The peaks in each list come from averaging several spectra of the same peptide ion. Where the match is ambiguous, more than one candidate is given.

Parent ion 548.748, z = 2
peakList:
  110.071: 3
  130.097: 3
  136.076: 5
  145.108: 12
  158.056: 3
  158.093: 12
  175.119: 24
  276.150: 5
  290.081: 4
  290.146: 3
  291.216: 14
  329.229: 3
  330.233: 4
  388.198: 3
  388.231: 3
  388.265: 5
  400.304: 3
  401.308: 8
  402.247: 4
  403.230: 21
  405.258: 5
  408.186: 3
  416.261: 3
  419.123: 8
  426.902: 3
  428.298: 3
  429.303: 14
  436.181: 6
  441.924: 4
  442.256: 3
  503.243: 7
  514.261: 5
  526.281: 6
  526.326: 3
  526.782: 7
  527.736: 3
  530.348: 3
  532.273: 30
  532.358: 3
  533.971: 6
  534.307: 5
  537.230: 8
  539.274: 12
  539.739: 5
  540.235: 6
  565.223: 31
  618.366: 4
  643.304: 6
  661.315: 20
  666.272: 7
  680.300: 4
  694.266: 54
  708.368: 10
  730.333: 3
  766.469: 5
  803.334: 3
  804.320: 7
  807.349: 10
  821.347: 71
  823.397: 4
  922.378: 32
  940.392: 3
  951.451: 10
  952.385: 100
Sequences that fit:
#1 (+144.10)-MC(+57.02)EEIDR (prob. 99%)
PTMs: an iTRAQ 4-plex tag on the N-terminus and carbamidomethylation on C2 | Chemical formula: C40[13C]3H73N12[15N]O16S2 | Calculated monoisotopic mass: 1095.4811 Da | Matched intensity: 57%
Explained peaks: 145.108 intact tag | 158.093 y(1)-NH3 | 175.119 y(1) | 276.150 b(1) | 290.081 C(+57.02)E internal | 290.146 y(2) | 403.230 y(3) | 408.186 a(2) | 419.123 C(+57.02)EE internal | 436.181 b(2) | 514.261 y(4)-H2O | 532.273 y(4) | 537.230 a(3) | 539.739 parent-H2O^2 | 540.235 parent-NH3^2 | 565.223 b(3) | 643.304 y(5)-H2O | 661.315 y(5) | 666.272 a(4) | 694.266 b(4) | 803.334 y(6)-H2O | 804.320 y(6)-NH3 | 807.349 b(5) | 821.347 y(6) | 922.378 b(6)

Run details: The analysed material came from Plasmodium falciparum. Note that fragmentation was by HCD.